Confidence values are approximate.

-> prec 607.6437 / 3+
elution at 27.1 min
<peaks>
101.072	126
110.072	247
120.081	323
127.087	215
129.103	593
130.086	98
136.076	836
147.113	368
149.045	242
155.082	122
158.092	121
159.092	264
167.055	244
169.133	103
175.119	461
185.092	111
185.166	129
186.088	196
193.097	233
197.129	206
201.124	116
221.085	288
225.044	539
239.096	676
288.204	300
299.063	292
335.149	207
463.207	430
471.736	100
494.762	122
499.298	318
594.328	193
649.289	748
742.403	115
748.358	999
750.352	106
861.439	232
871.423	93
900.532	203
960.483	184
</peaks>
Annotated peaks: 175.119 -> y(1) +R, 335.149 -> y(2) +C(cam), 463.207 -> y(3) +Q, 649.289 -> y(4) +W, 748.358 -> y(5) +V, 861.439 -> y(6) +I, 960.483 -> b(9), 158.092 -> y(1)-NH3, 594.328 -> b(6)-H2O, 871.423 -> b(8)-H2O, 471.736 -> b(9)-H2O++, 186.088 -> internal NA, 101.072 -> Imm-Q, 136.076 -> Imm-Y, 159.092 -> Imm-W
Top candidate: DTGKPIYNAIVWQC(cam)R
Reliability: strong, 90%
Not ruled out: none
Mods: carbamidomethylation on C14; Precursor error: +2.9 ppm; Explained intensity: 45%; Backbone bonds with an ion: 6 of 14; Neutral mass: 1819.909 Da; Residues whose order the peaks leave open: D1-A9

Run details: Digested with trypsin. Precursors were fragmented using HCD; instrument: Q Exactive.